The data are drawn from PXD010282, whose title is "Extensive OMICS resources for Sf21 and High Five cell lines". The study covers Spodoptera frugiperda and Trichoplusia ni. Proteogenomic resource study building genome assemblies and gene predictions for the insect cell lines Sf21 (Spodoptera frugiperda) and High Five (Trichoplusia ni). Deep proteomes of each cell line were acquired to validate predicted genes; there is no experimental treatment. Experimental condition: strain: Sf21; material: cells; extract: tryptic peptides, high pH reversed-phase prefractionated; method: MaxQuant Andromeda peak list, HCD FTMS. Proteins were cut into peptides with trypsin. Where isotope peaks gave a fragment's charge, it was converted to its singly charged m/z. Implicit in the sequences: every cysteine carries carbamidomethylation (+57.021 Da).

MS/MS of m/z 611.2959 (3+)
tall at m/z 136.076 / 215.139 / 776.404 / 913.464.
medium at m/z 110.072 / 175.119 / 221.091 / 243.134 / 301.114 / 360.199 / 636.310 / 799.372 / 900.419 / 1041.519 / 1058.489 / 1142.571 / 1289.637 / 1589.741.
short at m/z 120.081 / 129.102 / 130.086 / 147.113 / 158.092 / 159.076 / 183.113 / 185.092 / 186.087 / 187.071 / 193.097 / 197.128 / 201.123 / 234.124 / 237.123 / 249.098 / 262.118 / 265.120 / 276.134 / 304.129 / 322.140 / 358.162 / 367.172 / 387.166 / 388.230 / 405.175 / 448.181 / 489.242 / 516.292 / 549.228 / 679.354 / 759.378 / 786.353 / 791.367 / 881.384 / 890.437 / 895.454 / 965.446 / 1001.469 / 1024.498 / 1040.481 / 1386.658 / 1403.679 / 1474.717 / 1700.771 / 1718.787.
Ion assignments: 175.119 is y1 +R, 388.230 is y3 +NV, 516.292 is y4 +Q, 679.354 is y5 +Y, 776.404 is y6 +P, 913.464 is y7 +H, 1041.519 is y8 +Q, 1142.571 is y9 +T, 1289.637 is y10 +F, 1403.679 is y11 +N, 1474.717 is y12 +A, 1589.741 is y13 +D, 1718.787 is y14 +E, 243.134 is b2 +LE, 358.162 is b3 +D, 158.092 is y1-NH3, 759.378 is y6-NH3, 1024.498 is y8-NH3, 1386.658 is y11-NH3, 1700.771 is y14-H2O, 215.139 is a2, 159.076 is internal-DA-CO, 186.087 is internal-AN, 187.071 is internal-DA, 234.124 is internal-NF-CO, 262.118 is internal-NF, 301.114 is internal-DAN, 367.172 is internal-TQH, 448.181 is internal-DANF, 110.072 is immonium H, 120.081 is immonium F, 136.076 is immonium Y
Putative peptide: LEDANFTQHPYQNVR
Conf.: 0.99
Mods: none | Explained intensity: 66% | Backbone bonds with an ion: 13 of 14 | Precursor neutral mass: 1830.866 Da | Order not shown by the fragments: N13-V14